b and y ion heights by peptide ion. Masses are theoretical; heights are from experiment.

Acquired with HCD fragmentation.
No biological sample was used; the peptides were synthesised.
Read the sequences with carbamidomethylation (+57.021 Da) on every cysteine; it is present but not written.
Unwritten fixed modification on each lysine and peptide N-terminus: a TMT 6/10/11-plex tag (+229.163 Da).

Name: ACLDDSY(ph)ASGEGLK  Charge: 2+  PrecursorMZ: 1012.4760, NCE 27
(804.376 100) = b5
(376.276 93) = y1
(689.349 84) = b4
(1220.576 66) = y9
(546.381 61) = y3
(1335.603 48) = y10
(301.207 40) = b1
(574.322 29) = b3
(1478.571 28) = b11
(1648.676 22) = b13
(732.445 19) = y5
(1450.630 18) = y11
(461.238 17) = b2
(890.514 16) = y7
(489.360 13) = y2
(819.477 13) = y6
(1205.475 8) = b8
(1723.745 8) = y13

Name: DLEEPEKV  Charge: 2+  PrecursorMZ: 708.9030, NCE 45
(345.197 100) = b1
(587.324 40) = b3
(458.281 24) = b2
(701.440 17) = y4
(716.366 17) = b4
(475.344 14) = y2
(604.387 3) = y3
(813.419 2) = b5
(830.482 2) = y5
(942.462 2) = b6
(959.525 2) = y6

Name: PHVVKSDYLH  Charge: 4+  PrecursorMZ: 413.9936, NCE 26
(156.077 100) = y1
(464.282 82) = b2
(407.917 73) = b7(3+)
(545.808 68) = y7(2+)
(496.274 55) = y6(2+)
(232.645 36) = b2(2+)
(282.179 27) = b3(2+)
(462.271 27) = b8(3+)
(692.903 27) = b8(2+)
(595.343 23) = y8(2+)
(611.371 23) = b7(2+)
(340.564 14) = b5(3+)
(499.966 14) = b9(3+)
(269.161 5) = y2
(331.713 5) = b4(2+)
(432.224 5) = y3
(563.350 5) = b3
(634.283 5) = y5

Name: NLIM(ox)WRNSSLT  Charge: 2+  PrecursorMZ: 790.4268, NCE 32
(730.898 100) = b10(2+)
(570.381 69) = b3
(457.297 68) = b2
(344.213 64) = b1
(717.417 48) = b4
(674.356 47) = b9(2+)
(530.302 22) = b6(2+)
(863.437 22) = y7
(677.358 14) = y6
(630.840 13) = b8(2+)
(903.496 12) = b5
(233.150 11) = y2
(587.324 11) = b7(2+)
(1010.472 11) = y8
(1123.556 11) = y9
(1236.641 9) = y10
(1173.640 7) = b7
(120.066 2) = y1

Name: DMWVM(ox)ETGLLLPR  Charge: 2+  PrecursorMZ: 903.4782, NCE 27
(345.197 100) = b1
(662.317 76) = b3
(761.385 75) = b4
(769.493 73) = y7
(272.172 72) = y2
(476.238 72) = b2
(1037.463 43) = b6
(1045.571 43) = y9
(1461.759 40) = y12
(1144.639 38) = y10
(385.256 36) = y3
(1534.785 34) = b11
(1330.719 33) = y11
(1421.701 27) = b10
(668.445 23) = y6
(898.536 23) = y8
(1308.617 21) = b9
(908.421 19) = b5
(498.340 15) = y4
(175.119 13) = y1
(1195.532 13) = b8
(611.424 6) = y5

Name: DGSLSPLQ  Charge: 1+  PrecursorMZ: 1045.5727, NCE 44
(489.251 100) = b3
(345.197 69) = b1
(402.219 35) = b2
(602.335 24) = b4
(147.076 19) = y1
(260.160 11) = y2
(689.367 9) = b5
(357.213 2) = y3

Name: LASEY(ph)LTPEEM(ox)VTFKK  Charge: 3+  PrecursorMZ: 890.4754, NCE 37
(343.254 100) = b1
(376.276 85) = y1
(414.291 79) = b2
(842.473 75) = y10(2+)
(630.366 68) = b4
(981.650 57) = y4
(1087.527 57) = b7
(873.396 55) = b5
(986.480 47) = b6
(491.328 39) = y4(2+)
(791.949 38) = y9(2+)
(440.805 35) = y3(2+)
(880.602 33) = y3
(501.323 31) = b3
(540.863 26) = y5(2+)
(733.534 23) = y2
(1080.718 14) = y5
(1313.623 10) = b9
(367.270 9) = y2(2+)
(1582.891 9) = y9
(678.902 8) = y7(2+)
(614.380 7) = y6(2+)
(1442.665 7) = b10

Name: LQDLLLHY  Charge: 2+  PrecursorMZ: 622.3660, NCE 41
(586.340 100) = b3
(699.424 59) = b4
(812.508 38) = b5
(319.140 35) = y2
(343.254 13) = b1
(471.313 8) = b2
(925.592 7) = b6
(432.224 2) = y3

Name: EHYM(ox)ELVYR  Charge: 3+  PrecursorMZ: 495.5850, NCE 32
(496.272 100) = b2
(679.377 37) = y5
(175.119 34) = y1
(550.335 25) = y4
(437.251 22) = y3
(330.171 21) = b3(2+)
(359.213 19) = b1
(403.689 17) = b4(2+)
(248.639 16) = b2(2+)
(468.210 16) = b5(2+)
(338.182 10) = y2
(659.335 9) = b3
(826.413 9) = y6
(524.752 7) = b6(2+)
(989.476 2) = y7
(413.710 1) = y6(2+)
(563.771 1) = y8(2+)